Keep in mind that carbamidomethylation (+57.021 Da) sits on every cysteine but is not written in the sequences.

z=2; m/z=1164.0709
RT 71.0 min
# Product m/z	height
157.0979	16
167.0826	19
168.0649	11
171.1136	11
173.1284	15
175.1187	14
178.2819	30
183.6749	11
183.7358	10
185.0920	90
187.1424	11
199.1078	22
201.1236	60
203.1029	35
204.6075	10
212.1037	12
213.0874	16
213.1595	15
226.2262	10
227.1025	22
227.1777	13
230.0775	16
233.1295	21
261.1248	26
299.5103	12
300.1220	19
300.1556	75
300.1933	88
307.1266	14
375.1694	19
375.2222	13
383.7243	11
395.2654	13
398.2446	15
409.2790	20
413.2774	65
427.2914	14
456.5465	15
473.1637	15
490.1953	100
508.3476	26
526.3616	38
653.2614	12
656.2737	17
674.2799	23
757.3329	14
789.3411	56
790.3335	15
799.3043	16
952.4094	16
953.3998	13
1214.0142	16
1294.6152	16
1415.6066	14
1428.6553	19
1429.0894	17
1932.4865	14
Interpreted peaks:
| m/z | ion |
|---|---|
| 203.1029 | y2 +SP |
| 300.1556 | y3 +P |
| 789.3411 | y7 |
| 952.4094 | y8 +Y |
| 1415.6066 | y11 +YWN |
| 201.1236 | b2 +TV |
| 300.1933 | b3 +V |
| 413.2774 | b4 +I |
| 526.3616 | b5 +L |
| 185.0920 | y2-18 |
| 674.2799 | y6-18 |
| 395.2654 | b4-18 |
| 508.3476 | b5-18 |
| 173.1284 | a2 |
| 213.0874 | int(DP) |
| 213.1595 | int(VI) |
| 227.1777 | int(IL) |
| 230.0775 | int(ND) |
| 233.1295 | int(YP-28) |
| 261.1248 | int(YP) |
| 300.1220 | int(DPS) |
| 375.1694 | int(NYP) |
| 490.1953 | int(PYND) |
Putative peptide: TVVILLTDGYWNYPYNDPSP (90%)
Mods: none
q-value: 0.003

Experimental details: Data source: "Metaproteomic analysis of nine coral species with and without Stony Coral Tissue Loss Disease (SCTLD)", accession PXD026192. Recorded for this sample: organism: Colpophyllia natans; material: coral nubbin (tissue with skeleton). The digest was prepared with trypsin. Analysis was carried out on Orbitrap Fusion Lumos.